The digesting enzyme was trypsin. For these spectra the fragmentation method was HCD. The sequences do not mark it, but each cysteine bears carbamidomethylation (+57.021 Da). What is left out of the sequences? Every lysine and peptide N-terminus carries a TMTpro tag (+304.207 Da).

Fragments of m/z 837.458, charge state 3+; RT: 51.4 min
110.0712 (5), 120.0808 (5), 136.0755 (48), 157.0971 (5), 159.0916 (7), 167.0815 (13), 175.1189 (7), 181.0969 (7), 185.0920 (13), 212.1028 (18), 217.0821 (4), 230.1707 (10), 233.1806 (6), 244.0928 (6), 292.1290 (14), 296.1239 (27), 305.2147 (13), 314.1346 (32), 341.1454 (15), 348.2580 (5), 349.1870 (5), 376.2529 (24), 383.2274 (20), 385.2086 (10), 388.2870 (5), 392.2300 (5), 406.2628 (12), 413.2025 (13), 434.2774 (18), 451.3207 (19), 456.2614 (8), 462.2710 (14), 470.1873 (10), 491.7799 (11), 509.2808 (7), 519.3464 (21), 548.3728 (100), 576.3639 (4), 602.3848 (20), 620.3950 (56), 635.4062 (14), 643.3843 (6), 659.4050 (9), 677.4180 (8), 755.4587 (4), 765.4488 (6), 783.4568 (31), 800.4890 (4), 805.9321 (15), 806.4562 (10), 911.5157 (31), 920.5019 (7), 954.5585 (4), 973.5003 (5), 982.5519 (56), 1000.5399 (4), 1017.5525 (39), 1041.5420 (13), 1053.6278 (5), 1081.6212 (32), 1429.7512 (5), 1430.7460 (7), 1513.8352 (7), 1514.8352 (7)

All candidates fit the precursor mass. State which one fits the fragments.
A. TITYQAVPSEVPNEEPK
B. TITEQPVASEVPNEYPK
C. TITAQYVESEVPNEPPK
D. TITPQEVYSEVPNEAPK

A fits best.

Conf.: 99%
Fragment annotation:
| m/z | ion |
|---|---|
| 451.3207 | y1 +K |
| 548.3728 | y2 +P |
| 677.4180 | y3 +E |
| 806.4562 | y4 +E |
| 920.5019 | y5 +N |
| 1017.5525 | y6 +P |
| 509.2808 | y6++ |
| 1429.7512 | y10 |
| 406.2628 | b1 +T |
| 519.3464 | b2 +I |
| 620.3950 | b3 +T |
| 783.4568 | b4 +Y |
| 911.5157 | b5 +Q |
| 982.5519 | b6 +A |
| 1081.6212 | b7 +V |
| 659.4050 | y3-H2O |
| 602.3848 | b3-H2O |
| 765.4488 | b4-H2O |
| 755.4587 | a4 |
| 954.5585 | a6 |
| 1053.6278 | a7 |
| 157.0971 | PS-CO internal |
| 167.0815 | PS-H2O internal |
| 185.0920 | PS internal |
| 212.1028 | PN internal |
| 217.0821 | SE internal |
| 244.0928 | NE internal |
| 292.1290 | YQ internal |
| 296.1239 | PSE-H2O internal |
| 314.1346 | PSE internal |
| 341.1454 | PNE internal |
| 413.2025 | VPSE internal |
| 470.1873 | PNEE internal |
| 136.0755 | Y immonium |
| 305.2147 | whole tag |
| 1430.7460 | y10 isotope |